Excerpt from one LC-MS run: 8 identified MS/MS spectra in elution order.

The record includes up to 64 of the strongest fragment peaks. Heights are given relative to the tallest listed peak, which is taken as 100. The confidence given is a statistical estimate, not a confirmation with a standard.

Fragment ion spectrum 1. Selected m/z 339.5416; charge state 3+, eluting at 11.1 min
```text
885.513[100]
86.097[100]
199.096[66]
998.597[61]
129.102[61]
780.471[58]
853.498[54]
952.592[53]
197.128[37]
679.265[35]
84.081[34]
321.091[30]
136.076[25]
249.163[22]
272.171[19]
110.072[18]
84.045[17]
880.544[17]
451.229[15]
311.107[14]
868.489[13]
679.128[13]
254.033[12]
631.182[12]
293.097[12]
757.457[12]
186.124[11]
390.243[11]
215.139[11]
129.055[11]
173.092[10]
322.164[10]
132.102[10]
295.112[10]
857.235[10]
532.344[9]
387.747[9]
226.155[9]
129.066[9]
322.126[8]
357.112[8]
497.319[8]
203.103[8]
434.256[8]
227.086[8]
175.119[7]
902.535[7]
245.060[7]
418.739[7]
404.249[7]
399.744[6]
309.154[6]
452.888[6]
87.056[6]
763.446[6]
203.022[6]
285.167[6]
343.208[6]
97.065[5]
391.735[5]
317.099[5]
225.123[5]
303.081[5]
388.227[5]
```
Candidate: EINKKGKSL
Probability correct: 99%
Matched intensity: 34%
Peaks accounted for:
ion	m/z
imm. E-H2O	84.045
imm. K-NH3	84.081
imm. L/I	86.097
imm. N	87.056
y1	132.102
a2	215.139
b2-H2O	225.123
y7++	387.747
b7++	399.744
y4	404.249
b8-H2O++	434.256
y5	532.344
y7-NH3	757.457
b7-H2O	780.471
b8-NH3	868.489
b8	885.513

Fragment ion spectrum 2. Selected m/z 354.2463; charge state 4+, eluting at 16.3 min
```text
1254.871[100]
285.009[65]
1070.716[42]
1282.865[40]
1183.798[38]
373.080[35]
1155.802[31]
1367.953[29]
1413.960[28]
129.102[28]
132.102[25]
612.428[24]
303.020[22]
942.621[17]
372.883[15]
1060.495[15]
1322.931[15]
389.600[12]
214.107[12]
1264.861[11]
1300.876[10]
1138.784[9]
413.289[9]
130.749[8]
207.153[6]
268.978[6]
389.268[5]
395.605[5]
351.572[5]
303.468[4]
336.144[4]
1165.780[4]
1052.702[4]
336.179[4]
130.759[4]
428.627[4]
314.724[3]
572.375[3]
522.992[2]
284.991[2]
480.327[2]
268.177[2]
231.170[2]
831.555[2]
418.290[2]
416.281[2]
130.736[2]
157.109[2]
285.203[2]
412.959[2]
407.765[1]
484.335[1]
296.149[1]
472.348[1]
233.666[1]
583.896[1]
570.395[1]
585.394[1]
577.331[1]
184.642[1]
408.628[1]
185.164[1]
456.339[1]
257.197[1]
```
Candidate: RKKAKTTKKIVL
Probability correct: 99%
Matched intensity: 52%
Peaks accounted for:
ion	m/z
y1	132.102
b3++	207.153
y2	231.170
b4-H2O++	233.666
b2-NH3	268.177
b2	285.203
b7++	407.765
a4	456.339
y4	472.348
b4	484.335
b5	612.428
b8	942.621
b9-H2O	1052.702
b9	1070.716
a10	1155.802
b10-H2O	1165.780
b10	1183.798
a11	1254.871
b11-H2O	1264.861
b11	1282.865
parent	1413.960

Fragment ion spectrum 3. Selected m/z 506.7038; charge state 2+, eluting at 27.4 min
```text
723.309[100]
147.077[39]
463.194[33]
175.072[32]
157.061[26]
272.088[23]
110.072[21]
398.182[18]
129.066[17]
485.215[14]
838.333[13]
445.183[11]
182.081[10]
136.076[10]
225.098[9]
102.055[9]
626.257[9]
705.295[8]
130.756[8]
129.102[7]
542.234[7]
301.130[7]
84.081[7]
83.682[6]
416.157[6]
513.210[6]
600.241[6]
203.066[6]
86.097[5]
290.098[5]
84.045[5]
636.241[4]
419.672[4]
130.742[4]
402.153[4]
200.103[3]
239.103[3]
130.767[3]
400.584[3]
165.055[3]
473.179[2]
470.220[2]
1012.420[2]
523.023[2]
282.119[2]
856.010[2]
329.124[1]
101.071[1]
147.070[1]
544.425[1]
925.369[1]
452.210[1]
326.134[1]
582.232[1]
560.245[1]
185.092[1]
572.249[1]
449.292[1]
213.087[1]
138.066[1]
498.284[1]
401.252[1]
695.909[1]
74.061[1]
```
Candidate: SSDPYHSGY
Probability correct: 99%
Matched intensity: 77%
Peaks accounted for:
ion	m/z
imm. H	110.072
imm. Y	136.076
a2	147.077
b2-H2O	157.061
b2	175.072
y1	182.081
int DP-CO	185.092
int SD	203.066
int DP	213.087
int HS	225.098
y2	239.103
b3-H2O	272.088
int HSG	282.119
b3	290.098
int YH	301.130
y3	326.134
int PYH	398.182
y7++	419.672
y4-H2O	445.183
y4	463.194
int PYHS	485.215
int DPYH	513.210
int PYHSG	542.234
y5	626.257
y6-H2O	705.295
y6	723.309
y7	838.333
y8	925.369

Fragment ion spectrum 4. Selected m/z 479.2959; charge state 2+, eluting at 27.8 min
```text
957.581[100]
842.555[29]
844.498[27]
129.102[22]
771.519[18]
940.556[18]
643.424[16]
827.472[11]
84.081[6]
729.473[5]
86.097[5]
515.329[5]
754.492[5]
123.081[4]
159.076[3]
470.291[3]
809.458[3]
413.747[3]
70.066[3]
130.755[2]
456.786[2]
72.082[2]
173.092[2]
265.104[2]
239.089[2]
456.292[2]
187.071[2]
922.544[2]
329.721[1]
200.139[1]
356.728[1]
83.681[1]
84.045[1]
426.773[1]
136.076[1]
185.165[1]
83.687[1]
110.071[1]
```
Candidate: DAKKRINL
Probability correct: 99%
Matched intensity: 63%
Peaks accounted for:
ion	m/z
imm. K-NH3	84.081
imm. L/I	86.097
a2	159.076
b2	187.071
b6++	356.728
b7++	413.747
parent-H2O++	470.291
y4	515.329
y5	643.424
y6-NH3	754.492
y6	771.519
b7-NH3	809.458
y7	842.555
parent	957.581

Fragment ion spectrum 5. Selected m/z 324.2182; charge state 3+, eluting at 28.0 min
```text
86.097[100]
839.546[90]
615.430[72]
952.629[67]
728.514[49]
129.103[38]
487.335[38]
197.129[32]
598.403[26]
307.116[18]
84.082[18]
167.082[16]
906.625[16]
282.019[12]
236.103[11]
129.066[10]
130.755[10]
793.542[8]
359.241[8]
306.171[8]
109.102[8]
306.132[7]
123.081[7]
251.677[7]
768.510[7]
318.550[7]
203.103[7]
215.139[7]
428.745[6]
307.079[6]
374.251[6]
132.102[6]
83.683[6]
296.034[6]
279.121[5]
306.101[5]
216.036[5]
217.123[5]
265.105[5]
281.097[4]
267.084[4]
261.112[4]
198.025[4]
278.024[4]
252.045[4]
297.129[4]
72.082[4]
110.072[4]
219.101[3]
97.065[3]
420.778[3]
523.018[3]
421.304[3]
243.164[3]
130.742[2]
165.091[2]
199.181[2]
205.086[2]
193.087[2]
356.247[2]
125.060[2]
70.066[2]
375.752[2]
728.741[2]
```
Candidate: EILKKRAL
Probability correct: 99%
Matched intensity: 51%
Peaks accounted for:
ion	m/z
imm. K-NH3	84.082
imm. L/I	86.097
y1	132.102
a2	215.139
y6-NH3++	356.247
y3	359.241
b6-H2O++	375.752
y7++	421.304
y4	487.335
y5-NH3	598.403
y5	615.430
y6	728.514
b6	768.510
b7	839.546

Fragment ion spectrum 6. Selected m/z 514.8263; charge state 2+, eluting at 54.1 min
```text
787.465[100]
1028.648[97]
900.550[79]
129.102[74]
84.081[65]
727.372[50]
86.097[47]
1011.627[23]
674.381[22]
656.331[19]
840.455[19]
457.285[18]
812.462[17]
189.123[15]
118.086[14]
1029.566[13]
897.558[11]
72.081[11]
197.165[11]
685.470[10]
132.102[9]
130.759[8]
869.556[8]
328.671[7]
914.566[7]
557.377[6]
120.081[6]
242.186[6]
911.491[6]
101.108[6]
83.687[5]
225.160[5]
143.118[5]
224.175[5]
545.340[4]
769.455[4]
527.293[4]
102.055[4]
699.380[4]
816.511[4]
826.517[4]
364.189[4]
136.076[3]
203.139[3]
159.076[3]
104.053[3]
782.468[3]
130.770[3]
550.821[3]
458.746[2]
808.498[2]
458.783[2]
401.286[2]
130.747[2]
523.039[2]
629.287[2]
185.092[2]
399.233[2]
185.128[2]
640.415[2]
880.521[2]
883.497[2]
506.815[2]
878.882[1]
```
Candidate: KLLERVSAI
Probability correct: 99%
Matched intensity: 56%
Peaks accounted for:
ion	m/z
imm. V	72.081
imm. K-NH3	84.081
imm. L/I	86.097
a1	101.108
imm. E	102.055
y1	132.102
y2-H2O	185.128
y2	203.139
b2-H2O	224.175
b2-NH3	225.160
b2	242.186
y5	545.340
b5	640.415
y6	674.381
y7-H2O	769.455
y7	787.465
b7-H2O	808.498
b7	826.517
a8	869.556
b8-NH3	880.521
b8	897.558
y8	900.550
parent	1028.648
Apparently also in the isolation window: REIQEAIAV, 2+, precursor 514.79. Ions: y1 118.086, y2 189.123, b3 399.233, b4 527.293, b6 727.372, b7 840.455, b8 911.491

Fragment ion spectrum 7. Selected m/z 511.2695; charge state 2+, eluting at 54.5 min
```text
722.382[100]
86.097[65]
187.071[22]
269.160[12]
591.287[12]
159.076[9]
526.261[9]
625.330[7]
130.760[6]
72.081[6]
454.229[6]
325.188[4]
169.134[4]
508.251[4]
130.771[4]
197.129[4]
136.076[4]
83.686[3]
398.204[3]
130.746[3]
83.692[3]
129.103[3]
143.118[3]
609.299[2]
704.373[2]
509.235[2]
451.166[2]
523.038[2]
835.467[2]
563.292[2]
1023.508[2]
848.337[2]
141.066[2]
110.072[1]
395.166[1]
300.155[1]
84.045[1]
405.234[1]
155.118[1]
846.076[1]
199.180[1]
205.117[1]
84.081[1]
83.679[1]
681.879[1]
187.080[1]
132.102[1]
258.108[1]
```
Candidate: GEIPVQEHL
Probability correct: 99%
Matched intensity: 84%
Peaks accounted for:
ion	m/z
imm. V	72.081
imm. E-H2O	84.045
imm. L/I	86.097
imm. H	110.072
y1	132.102
a2	159.076
int PV-CO	169.134
b2	187.071
int PV	197.129
int QE	258.108
y2	269.160
b3	300.155
int PVQ	325.188
int QEH	395.166
y3	398.204
int PVQE	454.229
y4-H2O	508.251
y4-NH3	509.235
y4	526.261
int PVQEH	591.287
y5	625.330
y6-H2O	704.373
y6	722.382
y7	835.467

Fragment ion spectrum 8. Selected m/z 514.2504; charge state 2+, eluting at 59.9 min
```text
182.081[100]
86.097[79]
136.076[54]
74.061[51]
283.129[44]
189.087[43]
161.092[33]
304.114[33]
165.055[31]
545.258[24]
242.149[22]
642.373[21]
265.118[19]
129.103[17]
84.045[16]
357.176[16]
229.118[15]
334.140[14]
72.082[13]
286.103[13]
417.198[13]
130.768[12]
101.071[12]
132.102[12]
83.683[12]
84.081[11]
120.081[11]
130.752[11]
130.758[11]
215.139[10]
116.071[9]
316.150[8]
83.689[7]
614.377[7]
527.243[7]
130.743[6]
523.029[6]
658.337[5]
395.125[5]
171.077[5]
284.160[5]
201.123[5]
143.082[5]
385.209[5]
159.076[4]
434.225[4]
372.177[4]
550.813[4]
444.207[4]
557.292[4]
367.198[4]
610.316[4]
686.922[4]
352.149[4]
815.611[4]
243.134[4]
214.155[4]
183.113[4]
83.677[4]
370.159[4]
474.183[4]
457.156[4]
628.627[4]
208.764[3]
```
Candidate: TSDLQLSTY
Probability correct: 99%
Matched intensity: 68%
Peaks accounted for:
ion	m/z
a1	74.061
imm. Q-NH3	84.045
imm. L/I	86.097
imm. Q	101.071
imm. Y	136.076
a2	161.092
b2-H2O	171.077
y1	182.081
int LS-H2O	183.113
b2	189.087
int LS	201.123
int LQ-CO	214.155
int DL	229.118
int LQ	242.149
y2-H2O	265.118
y2	283.129
b3-H2O	286.103
b3	304.114
int SDL	316.150
y3-H2O	352.149
int DLQ	357.176
y3	370.159
b4	417.198
int SDLQ	444.207
b5-H2O	527.243
b5	545.258
b6	658.337

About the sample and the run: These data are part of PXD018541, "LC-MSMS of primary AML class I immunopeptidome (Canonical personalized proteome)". Sample species: Homo sapiens. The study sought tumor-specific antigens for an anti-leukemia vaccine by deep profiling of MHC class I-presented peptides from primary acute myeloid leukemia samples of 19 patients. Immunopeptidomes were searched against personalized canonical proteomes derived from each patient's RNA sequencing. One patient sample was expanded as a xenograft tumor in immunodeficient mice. Sample conditions: material: leukemic blasts; clinical group: acute myeloid leukemia; extract: MHC class I peptides. Proteolytic digestion was not part of the sample preparation. The instrument in this experiment was Q Exactive HF.